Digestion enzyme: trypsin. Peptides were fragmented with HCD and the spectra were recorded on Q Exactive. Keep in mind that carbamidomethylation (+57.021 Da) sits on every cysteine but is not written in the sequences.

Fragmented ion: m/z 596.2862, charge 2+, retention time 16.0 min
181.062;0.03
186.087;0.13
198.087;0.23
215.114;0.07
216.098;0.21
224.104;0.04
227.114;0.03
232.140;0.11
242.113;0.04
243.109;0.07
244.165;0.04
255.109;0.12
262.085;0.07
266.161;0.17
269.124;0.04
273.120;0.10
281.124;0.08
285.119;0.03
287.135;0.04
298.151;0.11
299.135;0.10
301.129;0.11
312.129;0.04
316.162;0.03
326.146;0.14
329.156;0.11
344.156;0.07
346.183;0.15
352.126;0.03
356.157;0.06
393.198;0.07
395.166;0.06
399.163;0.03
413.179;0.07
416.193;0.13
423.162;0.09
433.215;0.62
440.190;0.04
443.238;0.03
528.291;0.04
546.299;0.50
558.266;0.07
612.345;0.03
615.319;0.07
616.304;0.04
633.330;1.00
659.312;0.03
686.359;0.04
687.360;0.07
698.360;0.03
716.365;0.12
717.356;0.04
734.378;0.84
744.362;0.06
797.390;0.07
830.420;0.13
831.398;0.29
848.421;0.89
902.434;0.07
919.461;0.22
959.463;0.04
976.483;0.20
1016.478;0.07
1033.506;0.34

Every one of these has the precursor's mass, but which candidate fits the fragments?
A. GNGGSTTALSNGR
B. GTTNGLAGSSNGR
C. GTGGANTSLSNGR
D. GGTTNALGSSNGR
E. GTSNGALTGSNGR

C (GTGGANTSLSNGR). Tally of matched b and y ions: 4 for A, 5 for B, 13 for C, 6 for D and 4 for E.

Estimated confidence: high, 90%
Peak labels: 633.330 y6, 848.421 y8, 734.378 y7, 433.215 y4, 546.299 y5, 1033.506 y11, 831.398 y8-NH3, 198.087 b3-H2O, 919.461 y9, 216.098 b3, 976.483 y10, 346.183 y3, 326.146 b5-H2O, 186.087 internal-AN, 416.193 y4-NH3, 255.109 b4-H2O, 716.365 y7-H2O, 329.156 y3-NH3, 232.140 y2, 273.120 b4, 615.319 y6-H2O, 215.114 y2-NH3, 902.434 y9-NH3, 243.109 internal-GAN, 344.156 b5, 1016.478 y11-NH3, 616.304 y6-NH3, 269.124 internal-ANT-H2O, 287.135 internal-ANT, 528.291 y5-H2O, 440.190 b6-H2O, 717.356 y7-NH3, 316.162 a5